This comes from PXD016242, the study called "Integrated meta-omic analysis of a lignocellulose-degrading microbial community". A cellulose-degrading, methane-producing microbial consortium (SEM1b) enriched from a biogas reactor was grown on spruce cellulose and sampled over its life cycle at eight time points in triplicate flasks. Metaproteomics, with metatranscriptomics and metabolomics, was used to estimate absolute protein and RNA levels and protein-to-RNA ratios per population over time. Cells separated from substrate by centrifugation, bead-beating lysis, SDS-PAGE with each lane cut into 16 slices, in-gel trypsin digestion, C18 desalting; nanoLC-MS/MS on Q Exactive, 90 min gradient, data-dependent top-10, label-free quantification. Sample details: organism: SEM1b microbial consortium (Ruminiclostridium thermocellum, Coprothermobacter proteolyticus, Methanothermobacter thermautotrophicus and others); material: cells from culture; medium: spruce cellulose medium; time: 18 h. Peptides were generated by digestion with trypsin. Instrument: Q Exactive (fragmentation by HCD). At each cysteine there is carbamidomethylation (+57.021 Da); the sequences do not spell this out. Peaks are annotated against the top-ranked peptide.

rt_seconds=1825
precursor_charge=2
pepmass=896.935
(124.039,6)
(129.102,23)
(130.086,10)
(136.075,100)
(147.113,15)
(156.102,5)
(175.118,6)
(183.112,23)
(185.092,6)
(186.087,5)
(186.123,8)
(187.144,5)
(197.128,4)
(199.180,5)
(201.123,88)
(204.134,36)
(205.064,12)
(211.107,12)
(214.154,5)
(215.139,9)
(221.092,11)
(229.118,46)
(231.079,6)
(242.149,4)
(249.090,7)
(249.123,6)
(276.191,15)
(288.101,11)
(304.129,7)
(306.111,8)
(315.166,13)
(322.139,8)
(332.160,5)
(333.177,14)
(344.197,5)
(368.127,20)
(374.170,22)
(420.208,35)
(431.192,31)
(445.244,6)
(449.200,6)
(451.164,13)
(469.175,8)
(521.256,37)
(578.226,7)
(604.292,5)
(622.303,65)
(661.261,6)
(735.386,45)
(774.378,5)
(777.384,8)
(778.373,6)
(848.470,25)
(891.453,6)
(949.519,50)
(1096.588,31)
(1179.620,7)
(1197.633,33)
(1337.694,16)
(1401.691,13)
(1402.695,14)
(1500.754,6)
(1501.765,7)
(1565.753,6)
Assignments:
136.075	imm(Y)
201.123	a2
622.303	y6
949.519	y9
229.118	b2
735.386	y7
521.256	y5
204.134	y2
420.208	y4
1197.633	y11
1096.588	y10
431.192	b4-H2O
848.470	y8
129.102	y1-H2O
374.170	b3-H2O
368.127	int(YGM[+15.9949])
1337.694	y13-CH4SO
147.113	y1
1402.695	y13 13C
333.177	y3
315.166	y3-H2O
1401.691	y13
205.064	int(GM[+15.9949])
211.107	b2-H2O
221.092	int(YG)
288.101	int(GM[+15.9949]T-H2O)
130.086	y1-NH3
215.139	int(TL)
306.111	int(GM[+15.9949]T)
469.175	int(YGM[+15.9949]T)
186.123	y2-H2O
1501.765	y14-CH4SO 13C
578.226	b5-H2O
1179.620	y11-H2O
249.090	int(M[+15.9949]T)
1500.754	y14-CH4SO
231.079	int(M[+15.9949]T-H2O)
449.200	b4
249.123	int(TF)
187.144	int(TL-CO)
604.292	y6-H2O
197.128	int(TL-H2O)
Matches: {"EVYGM[+15.9949]TFTLLTTSEGK": 0.99}
Elemental formula: C79H125N17O28S; Calculated monoisotopic mass: 1791.8601 Da; Protein: Tyrosine--tRNA ligase (tyrS, A3DDC9); Taxon: Acetivibrio thermocellus; Observed mass: 1791.855 Da